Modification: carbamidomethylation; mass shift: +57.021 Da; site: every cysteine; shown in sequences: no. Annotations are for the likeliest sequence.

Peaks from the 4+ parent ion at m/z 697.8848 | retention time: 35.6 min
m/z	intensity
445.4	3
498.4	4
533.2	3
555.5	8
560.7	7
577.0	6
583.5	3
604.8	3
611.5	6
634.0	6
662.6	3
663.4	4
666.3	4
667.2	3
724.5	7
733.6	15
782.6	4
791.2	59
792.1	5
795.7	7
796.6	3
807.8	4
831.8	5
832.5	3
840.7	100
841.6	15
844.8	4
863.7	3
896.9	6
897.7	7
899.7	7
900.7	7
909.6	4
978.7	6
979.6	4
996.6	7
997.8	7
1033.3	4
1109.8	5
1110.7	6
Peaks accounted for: y3 = 445.4; b5 = 498.4; b11²⁺ = 555.5; a6 = 583.5; b6 = 611.5; b13²⁺ = 662.6; b7 = 724.5; y12²⁺ = 733.6; y13²⁺ = 791.2; b8 = 795.7; b8 iso1 = 796.6; y14²⁺ = 840.7; y7 = 899.7; b10-H2O = 978.7; b10 = 996.6; y17²⁺ = 997.8; y18²⁺ = 1033.3; b11 = 1109.8
Best candidate: LAALELLASNIVDAQNSR[Label:13C(6)15N(4)]PIEDLFR[Label:13C(6)15N(4)] 0.99
Precursor error: +2.4 ppm
Matched intensity: 69%
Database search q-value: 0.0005
Protein's organism: Mus musculus
Observed mass: 2787.510 Da
Order taken from the database: L1-E5, S9-N10, A14-R18, P19-D22, L23-R25

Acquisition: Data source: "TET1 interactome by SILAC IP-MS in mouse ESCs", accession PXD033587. The sample was prepared from Mus musculus. Experimental condition: material: embryonic stem cells; silac mix: empty vector IP (light) vs Tet1 FLAG IP (heavy). The digesting enzyme was trypsin. Tandem mass spectra were obtained on LTQ Orbitrap Velos by means of CID fragmentation. Expect fragment mass errors of up to 0.5 m/z.